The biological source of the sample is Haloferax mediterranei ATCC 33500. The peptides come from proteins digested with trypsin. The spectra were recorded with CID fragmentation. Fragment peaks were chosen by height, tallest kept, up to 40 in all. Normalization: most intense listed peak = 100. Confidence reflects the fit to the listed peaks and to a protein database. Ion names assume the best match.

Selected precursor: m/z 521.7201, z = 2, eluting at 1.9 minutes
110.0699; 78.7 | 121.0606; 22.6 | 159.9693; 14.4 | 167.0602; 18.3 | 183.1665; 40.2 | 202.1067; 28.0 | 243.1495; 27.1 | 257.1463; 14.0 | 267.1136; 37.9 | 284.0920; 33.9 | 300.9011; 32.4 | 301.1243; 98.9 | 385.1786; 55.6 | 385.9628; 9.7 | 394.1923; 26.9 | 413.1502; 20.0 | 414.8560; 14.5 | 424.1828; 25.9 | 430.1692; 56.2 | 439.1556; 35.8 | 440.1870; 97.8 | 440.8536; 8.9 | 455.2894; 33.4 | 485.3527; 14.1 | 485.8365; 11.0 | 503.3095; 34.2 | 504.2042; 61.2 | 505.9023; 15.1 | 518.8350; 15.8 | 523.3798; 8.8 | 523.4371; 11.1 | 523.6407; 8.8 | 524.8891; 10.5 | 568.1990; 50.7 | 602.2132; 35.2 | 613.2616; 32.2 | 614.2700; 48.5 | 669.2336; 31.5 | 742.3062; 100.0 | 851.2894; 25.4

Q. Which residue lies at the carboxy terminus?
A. R, arginine.

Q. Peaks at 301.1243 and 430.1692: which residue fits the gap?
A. Subtraction gives 129.0449, which matches the residue mass of glutamate (E) (129.0426).

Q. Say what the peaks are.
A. 613.26 y5; 742.31 y6; 440.19 y7 2+; 301.12 b2; 430.17 b3; 602.21 b5; 424.18 y3-NH3; 439.16 internal HEGD; 110.07 immonium H

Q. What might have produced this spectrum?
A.
1) YHEGDHER [95%]